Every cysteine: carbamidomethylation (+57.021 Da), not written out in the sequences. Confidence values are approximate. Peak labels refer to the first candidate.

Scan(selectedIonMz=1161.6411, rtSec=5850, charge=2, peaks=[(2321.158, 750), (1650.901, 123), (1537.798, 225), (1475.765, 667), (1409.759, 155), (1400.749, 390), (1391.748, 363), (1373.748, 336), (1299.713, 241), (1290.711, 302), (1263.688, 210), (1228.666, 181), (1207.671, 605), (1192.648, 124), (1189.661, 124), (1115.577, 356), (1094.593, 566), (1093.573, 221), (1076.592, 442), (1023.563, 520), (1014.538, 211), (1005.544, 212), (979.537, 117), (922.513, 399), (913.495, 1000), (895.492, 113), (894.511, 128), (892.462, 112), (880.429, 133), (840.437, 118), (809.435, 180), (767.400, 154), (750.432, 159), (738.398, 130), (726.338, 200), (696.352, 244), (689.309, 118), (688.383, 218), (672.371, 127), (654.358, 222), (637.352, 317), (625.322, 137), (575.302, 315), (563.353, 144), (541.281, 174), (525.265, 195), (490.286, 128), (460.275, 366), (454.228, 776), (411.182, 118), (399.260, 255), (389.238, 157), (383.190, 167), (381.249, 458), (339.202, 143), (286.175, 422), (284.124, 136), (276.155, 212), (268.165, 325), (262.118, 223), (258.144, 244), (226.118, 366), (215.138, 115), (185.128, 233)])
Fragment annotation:
* 185.128 = b2
* 215.138 = int. LT
* 226.118 = int. PQ
* 258.144 = y2-H2O
* 268.165 = b3-H2O
* 276.155 = y2
* 286.175 = b3
* 339.202 = int. PQL
* 381.249 = b4-H2O
* 389.238 = y3
* 399.260 = b4
* 411.182 = int. CLH
* 454.228 = int. PQLD
* 460.275 = y4
* 525.265 = int. PQLDA
* 575.302 = y5
* 654.358 = b6-H2O
* 672.371 = b6
* 688.383 = y6
* 809.435 = b15-NH3²⁺
* 895.492 = y8-H2O
* 913.495 = y8
* 922.513 = b8
* 1005.544 = b9-H2O
* 1014.538 = y9
* 1023.563 = b9
* 1076.592 = b10-H2O
* 1094.593 = b10
* 1115.577 = y10
* 1189.661 = b11-H2O
* 1207.671 = b11
* 1228.666 = y11
* 1290.711 = b12-H2O
* 1299.713 = y12
* 1391.748 = b13-H2O
* 1400.749 = y13
* 1409.759 = b13
* 1537.798 = y14
* 1650.901 = y15
First choice: ALTILCLHTAITTPQLDALEK
Confidence: confident
Calculated monoisotopic mass: 2321.2665 Da
Precursor mass error: +0.5 ppm
Cleavages seen: 16 of 20
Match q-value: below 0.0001
Protein: EF-hand domain-containing protein (g.40047, A0A1B6ER75)
Residues: 55-75
Residues whose order the peaks leave open: A1-L2, L5-C6, P14-Q15, E20-K21

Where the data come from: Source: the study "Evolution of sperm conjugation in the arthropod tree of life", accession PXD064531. Experimental condition: organism: Cuerna striata; material: spermatostyles (pooled from several males); extract: SDS-PAGE gel slice, in-gel tryptic digest; fraction: gel slice 3. The digestion used trypsin. Instrument for these spectra: Orbitrap Fusion Lumos.